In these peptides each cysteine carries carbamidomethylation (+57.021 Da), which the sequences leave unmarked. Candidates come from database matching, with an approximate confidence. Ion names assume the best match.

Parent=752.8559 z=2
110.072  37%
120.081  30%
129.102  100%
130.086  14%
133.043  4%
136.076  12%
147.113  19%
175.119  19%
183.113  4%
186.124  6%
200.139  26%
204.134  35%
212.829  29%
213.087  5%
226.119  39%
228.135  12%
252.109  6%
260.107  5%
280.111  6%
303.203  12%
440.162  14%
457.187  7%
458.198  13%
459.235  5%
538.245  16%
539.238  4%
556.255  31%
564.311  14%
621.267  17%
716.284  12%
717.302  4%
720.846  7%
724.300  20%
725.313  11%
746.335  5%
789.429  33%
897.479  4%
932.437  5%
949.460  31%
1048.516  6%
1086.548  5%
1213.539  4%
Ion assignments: y(1) (147.11), y(2) (204.13), y(3) (303.20), y(6) (564.31), y(8) (789.43), y(9) (949.46), y(10) (1048.52), b(4) (457.19), b(5) (556.26), b(6) (716.28), y(1)-H2O (129.10), y(1)-NH3 (130.09), y(2)-H2O (186.12), y(9)-NH3 (932.44), b(4)-NH3 (440.16), b(5)-H2O (538.25), a(1) (133.04), internal N[Ammonia-loss]K (226.12), internal VC (260.11), Imm-F (120.08)
Candidate sequences:
* CAN[Ammonia-loss]KVCPQGGFVGK (0.75)

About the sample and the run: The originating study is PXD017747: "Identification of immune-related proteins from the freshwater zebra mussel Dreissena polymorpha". This one is from Dreissena polymorpha. Enzyme used for proteolysis: trypsin. The spectra were recorded on Q Exactive HF.